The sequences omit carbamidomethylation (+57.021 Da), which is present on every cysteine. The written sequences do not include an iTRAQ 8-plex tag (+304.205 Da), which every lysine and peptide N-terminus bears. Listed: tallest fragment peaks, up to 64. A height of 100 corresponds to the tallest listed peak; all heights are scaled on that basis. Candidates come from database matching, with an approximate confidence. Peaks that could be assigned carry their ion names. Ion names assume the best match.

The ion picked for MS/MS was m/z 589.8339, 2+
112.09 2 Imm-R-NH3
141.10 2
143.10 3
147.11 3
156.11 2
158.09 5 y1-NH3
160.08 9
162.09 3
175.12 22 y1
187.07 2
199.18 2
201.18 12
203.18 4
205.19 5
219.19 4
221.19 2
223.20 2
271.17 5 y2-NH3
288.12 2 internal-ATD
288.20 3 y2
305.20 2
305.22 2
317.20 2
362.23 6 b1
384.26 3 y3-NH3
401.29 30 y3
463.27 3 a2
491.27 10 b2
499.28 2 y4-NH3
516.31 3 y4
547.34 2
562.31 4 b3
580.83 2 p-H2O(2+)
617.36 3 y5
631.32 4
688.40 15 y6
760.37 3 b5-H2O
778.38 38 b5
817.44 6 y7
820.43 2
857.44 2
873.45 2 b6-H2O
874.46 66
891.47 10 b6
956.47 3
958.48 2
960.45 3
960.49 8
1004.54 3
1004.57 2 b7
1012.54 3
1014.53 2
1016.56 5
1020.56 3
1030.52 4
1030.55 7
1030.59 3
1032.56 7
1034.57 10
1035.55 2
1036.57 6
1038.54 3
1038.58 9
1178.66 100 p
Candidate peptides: {"GEATDLLR": "99%"}
Modified residues: only the fixed ones; Monoisotopic mass: 1177.6610 Da; Mass error: -6.5 ppm; Intensity explained: 56%; Bond coverage: 7 of 7; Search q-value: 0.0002; Organism: Mus musculus; Neutral mass: 1177.653 Da; Order taken from the database: none

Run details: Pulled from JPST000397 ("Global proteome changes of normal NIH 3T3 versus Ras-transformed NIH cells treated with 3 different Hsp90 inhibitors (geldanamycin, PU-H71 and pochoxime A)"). Organism: Mus musculus. Sample details: material: cultured fibroblast cells; time: 24 h treatment; medium: DMEM with 10% fetal bovine serum; mixed in run: normal NIH-3T3 and Ras-transformed NIH-3T3 cells treated with vehicle (DMSO), geldanamycin, PU-H71 or pochoxime A. Proteolysis was carried out with trypsin. Recorded on TripleTOF 5600.